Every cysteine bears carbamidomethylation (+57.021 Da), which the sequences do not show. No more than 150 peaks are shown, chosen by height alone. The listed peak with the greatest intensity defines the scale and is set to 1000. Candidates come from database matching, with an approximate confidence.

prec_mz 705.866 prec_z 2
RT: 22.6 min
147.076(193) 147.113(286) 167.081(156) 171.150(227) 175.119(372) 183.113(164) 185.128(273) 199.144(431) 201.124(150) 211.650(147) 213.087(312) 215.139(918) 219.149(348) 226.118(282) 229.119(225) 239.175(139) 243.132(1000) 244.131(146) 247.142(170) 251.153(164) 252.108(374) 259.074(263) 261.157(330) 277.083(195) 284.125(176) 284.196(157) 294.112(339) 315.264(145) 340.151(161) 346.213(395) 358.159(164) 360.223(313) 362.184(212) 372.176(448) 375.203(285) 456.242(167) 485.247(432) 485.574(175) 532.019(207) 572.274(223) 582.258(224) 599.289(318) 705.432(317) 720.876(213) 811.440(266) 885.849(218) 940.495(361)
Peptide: LEEVEIVNHNSK (confidence 99%)
Chemical formula: C60H99N17O22 | Matched intensity: 33% | Cleavages seen: 6 of 11 | Source protein: NADH-cytochrome b5 reductase (MMYC01_202875, A0A175W9F5)
Peak annotations: 147.113 -> y1; 485.247 -> y4; 599.289 -> y5; 811.440 -> y7; 243.132 -> b2; 372.176 -> b3; 582.258 -> y5-NH3; 215.139 -> a2; 340.151 -> EEV-H2O internal; 358.159 -> EEV internal; 456.242 -> EIVN internal

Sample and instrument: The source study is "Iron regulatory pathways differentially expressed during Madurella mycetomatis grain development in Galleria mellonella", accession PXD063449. Material from Madurella mycetomatis was analysed. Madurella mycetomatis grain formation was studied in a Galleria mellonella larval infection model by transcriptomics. Conditions of this sample: strain: MM55; material: mycelia; treatment: iron limitation; time: 7 days; medium: iron-deplete yeast nitrogen base with glucose and glutamine, pH 6.5; extract: SDS lysate, FASP tryptic digest. The digest was prepared with trypsin. Instrument: Q Exactive (fragmentation by HCD).